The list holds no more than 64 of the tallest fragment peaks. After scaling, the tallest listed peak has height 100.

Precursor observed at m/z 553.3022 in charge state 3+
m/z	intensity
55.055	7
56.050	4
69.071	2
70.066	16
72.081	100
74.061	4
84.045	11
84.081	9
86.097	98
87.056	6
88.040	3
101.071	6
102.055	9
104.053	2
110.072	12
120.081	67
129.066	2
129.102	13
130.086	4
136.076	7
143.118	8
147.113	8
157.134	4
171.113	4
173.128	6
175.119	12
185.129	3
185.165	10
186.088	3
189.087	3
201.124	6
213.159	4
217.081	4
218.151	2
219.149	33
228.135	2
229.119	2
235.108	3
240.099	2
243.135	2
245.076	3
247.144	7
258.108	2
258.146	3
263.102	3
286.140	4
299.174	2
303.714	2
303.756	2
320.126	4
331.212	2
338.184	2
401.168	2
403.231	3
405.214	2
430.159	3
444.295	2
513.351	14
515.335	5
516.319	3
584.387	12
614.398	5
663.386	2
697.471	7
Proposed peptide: VFDGIDENALAPLKR
Est. probability: 55%
Ion assignments:
55.055	7	?
56.050	4	?
69.071	2	?
70.066	16	imm P
72.081	100	imm V
74.061	4	?
84.045	11	imm E-H2O
84.081	9	imm K-NH3
86.097	98	imm L/I
87.056	6	imm N
88.040	3	imm D
101.071	6	?
102.055	9	imm E
104.053	2	?
110.072	12	?
120.081	67	imm F
129.066	2	?
129.102	13	?
130.086	4	?
136.076	7	?
143.118	8	int. GI-CO
147.113	8	?
157.134	4	int. AL-CO
171.113	4	int. GI
173.128	6	?
175.119	12	y1
185.129	3	int. AL
185.165	10	?
186.088	3	int. NA
189.087	3	?
201.124	6	int. ID-CO
213.159	4	?
217.081	4	int. DE-CO
218.151	2	?
219.149	33	a2
228.135	2	?
229.119	2	int. ID
235.108	3	int. FD-CO
240.099	2	?
243.135	2	?
245.076	3	int. DE
247.144	7	b2
258.108	2	?
258.146	3	?
263.102	3	int. FD
286.140	4	int. DGI
299.174	2	int. NAL
303.714	2	?
303.756	2	?
320.126	4	int. FDG
331.212	2	?
338.184	2	?
401.168	2	int. DGID
403.231	3	?
405.214	2	?
430.159	3	int. DENA
444.295	2	?
513.351	14	y4
515.335	5	?
516.319	3	?
584.387	12	y5
614.398	5	?
663.386	2	?
697.471	7	y6

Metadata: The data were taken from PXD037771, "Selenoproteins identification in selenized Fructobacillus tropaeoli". Sample from Fructobacillus tropaeoli. Cell-free extract separated by SEC (Superdex 200) with ICP-MS detection of Se; main peak collected, reduced (DTT), alkylated (iodoacetamide), trypsin digested on filter; nanoLC C18 90 min gradient, Q Exactive HF MS/MS. Experimental condition: strain: CRL 2034; material: cell-free extract; medium: MRSf; time: 24 h growth; extract: size-exclusion chromatography selenium peak fraction, trypsin digest. Digestion: trypsin. Spectra were acquired by HCD fragmentation; the instrument was Q Exactive HF.